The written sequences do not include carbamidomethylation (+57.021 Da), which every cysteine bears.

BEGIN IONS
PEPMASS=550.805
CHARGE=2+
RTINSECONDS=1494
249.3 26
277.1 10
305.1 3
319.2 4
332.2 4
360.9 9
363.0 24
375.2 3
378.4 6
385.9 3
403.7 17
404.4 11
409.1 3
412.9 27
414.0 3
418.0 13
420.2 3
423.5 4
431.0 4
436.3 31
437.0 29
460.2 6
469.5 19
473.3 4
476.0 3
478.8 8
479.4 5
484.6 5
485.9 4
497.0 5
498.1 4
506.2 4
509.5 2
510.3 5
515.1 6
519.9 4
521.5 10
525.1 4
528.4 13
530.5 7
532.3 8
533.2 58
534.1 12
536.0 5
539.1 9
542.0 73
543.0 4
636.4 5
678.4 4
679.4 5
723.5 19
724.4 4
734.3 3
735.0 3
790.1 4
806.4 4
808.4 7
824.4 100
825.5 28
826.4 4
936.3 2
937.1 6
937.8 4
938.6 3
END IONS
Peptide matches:
* YLTSDVFKK 0.99
Formula: C52H81N11O15
Protein: Arginine kinase (Tb09.160.4590, Q38EU9)
Peaks accounted for: 249.3 a2 | 277.1 b2 | 412.9 y7++ | 469.5 y8++ | 521.5 y4 | 542.0 p-H2O++ | 636.4 y5 | 679.4 b6 | 723.5 y6 | 724.4 y6 isotope | 806.4 y7-H2O | 808.4 b7-H2O | 824.4 y7 | 825.5 y7 isotope

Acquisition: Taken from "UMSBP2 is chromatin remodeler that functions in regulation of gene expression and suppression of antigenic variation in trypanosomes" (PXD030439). The sample under study is from Trypanosoma brucei. Experimental condition: material: cell lysate; treatment: affinity pull-down with TbUMSBP2 bait; extract: high-salt eluate, SDS-PAGE gel band, tryptic digest. The protein sample was treated with trypsin for digestion. Fragmentation: CID; instrument: LTQ Orbitrap. Fragment m/z values are accurate only to about 0.5.